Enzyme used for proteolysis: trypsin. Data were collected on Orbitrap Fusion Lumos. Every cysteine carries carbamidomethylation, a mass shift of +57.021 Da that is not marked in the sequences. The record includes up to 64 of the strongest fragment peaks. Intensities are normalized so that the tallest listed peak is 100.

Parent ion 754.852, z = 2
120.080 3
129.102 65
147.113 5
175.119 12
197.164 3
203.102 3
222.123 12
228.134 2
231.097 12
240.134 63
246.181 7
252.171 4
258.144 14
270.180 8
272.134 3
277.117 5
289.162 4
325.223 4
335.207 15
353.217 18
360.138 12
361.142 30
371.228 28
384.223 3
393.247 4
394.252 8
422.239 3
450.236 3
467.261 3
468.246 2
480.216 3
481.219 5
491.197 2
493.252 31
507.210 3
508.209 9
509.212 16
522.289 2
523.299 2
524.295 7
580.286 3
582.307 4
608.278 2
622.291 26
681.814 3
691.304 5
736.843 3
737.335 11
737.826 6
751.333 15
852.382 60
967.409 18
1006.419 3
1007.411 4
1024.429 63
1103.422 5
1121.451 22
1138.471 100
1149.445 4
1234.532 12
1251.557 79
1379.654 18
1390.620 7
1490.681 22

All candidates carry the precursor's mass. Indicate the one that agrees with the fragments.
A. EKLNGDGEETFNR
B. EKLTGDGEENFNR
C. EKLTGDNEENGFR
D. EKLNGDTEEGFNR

The answer is D. The matched b and y ions number 10 for A, 8 for B, 9 for C and 13 for D.

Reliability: very high
What each peak is: 120.080 imm F, 175.119 y1, 203.102 TE-CO internal, 228.134 LN internal, 231.097 TE internal, 240.134 b2-H2O, 258.144 b2, 272.134 y2-NH3, 289.162 y2, 353.217 b3-H2O, 360.138 TEE internal, 371.228 b3, 467.261 b4-H2O, 468.246 b4-NH3, 493.252 y4, 622.291 y5, 681.814 y12-NH3(2+), 751.333 y6, 852.382 y7, 967.409 y8, 1006.419 y9-H2O, 1007.411 y9-NH3, 1024.429 y9, 1121.451 y10-NH3, 1138.471 y10, 1234.532 y11-NH3, 1251.557 y11, 1379.654 y12